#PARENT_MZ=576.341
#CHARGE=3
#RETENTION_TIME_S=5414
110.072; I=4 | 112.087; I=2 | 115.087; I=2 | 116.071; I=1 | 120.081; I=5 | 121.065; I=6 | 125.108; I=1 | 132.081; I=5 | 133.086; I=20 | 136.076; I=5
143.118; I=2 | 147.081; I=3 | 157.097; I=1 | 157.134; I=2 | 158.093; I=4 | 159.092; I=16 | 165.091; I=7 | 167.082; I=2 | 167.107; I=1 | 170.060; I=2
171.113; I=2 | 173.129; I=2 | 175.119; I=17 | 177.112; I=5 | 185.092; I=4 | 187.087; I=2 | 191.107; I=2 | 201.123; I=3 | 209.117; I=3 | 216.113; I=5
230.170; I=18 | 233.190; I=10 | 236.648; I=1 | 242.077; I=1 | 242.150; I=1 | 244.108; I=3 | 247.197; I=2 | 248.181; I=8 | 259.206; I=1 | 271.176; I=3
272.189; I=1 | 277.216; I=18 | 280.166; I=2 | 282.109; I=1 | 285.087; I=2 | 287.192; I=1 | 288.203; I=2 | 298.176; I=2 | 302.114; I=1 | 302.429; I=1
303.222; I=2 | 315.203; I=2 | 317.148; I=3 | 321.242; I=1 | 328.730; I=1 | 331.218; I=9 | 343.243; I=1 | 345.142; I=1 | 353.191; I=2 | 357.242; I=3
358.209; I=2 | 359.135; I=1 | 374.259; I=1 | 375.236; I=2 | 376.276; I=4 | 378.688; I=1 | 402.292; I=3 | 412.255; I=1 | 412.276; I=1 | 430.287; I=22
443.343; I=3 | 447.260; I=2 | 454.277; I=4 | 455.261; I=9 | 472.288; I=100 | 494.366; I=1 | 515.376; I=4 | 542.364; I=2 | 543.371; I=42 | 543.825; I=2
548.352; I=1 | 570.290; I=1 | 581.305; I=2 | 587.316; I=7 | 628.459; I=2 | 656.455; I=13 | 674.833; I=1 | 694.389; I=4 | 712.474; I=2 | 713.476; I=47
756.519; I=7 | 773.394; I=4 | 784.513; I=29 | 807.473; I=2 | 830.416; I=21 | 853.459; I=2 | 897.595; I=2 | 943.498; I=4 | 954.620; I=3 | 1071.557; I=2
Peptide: (+229.16)-TVLLGALGWDPSLR, probability 99%
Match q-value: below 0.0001 | Protein's organism: Synechococcus elongatus | Neutral mass: 1726.001 Da | Stretches of unproven order: none
Fragment assignments: [(175.119, "y1"), (288.203, "y2"), (375.236, "y3"), (472.288, "y4"), (236.648, "y4^2"), (587.316, "y5"), (773.394, "y6"), (830.416, "y7"), (943.498, "y8"), (1071.557, "y10"), (331.218, "b1"), (430.287, "b2"), (543.371, "b3"), (656.455, "b4"), (713.476, "b5"), (784.513, "b6"), (897.595, "b7"), (954.620, "b8"), (158.093, "y1-NH3"), (271.176, "y2-NH3"), (358.209, "y3-NH3"), (454.277, "y4-H2O"), (455.261, "y4-NH3"), (570.290, "y5-NH3"), (378.688, "y6-NH3^2"), (412.276, "b2-H2O"), (303.222, "a1"), (402.292, "a2"), (515.376, "a3"), (628.459, "a4"), (756.519, "a6"), (143.118, "LG-CO internal"), (157.097, "PS-CO internal"), (167.082, "PS-H2O internal"), (171.113, "LG internal"), (173.129, "SL-CO internal"), (185.092, "PS internal"), (201.123, "SL internal"), (216.113, "GW-CO internal"), (242.150, "LGA internal"), (244.108, "GW internal"), (280.166, "PSL-H2O internal"), (298.176, "PSL internal"), (302.114, "WD internal"), (359.135, "GWD internal"), (112.087, "imm. R-NH3"), (159.092, "imm. W"), (230.170, "whole tag")]

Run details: The biological material was derived from Synechococcus elongatus PCC 7942 = FACHB-805. Experimental condition: strain: PCC 7942; method: TMT labelling, nanoLC-MS/MS Q Exactive HF-X, HCD DDA; mixed conditions: uninduced, 2 h induced, 4 h induced degron system (3 replicates each). The digest was prepared with trypsin.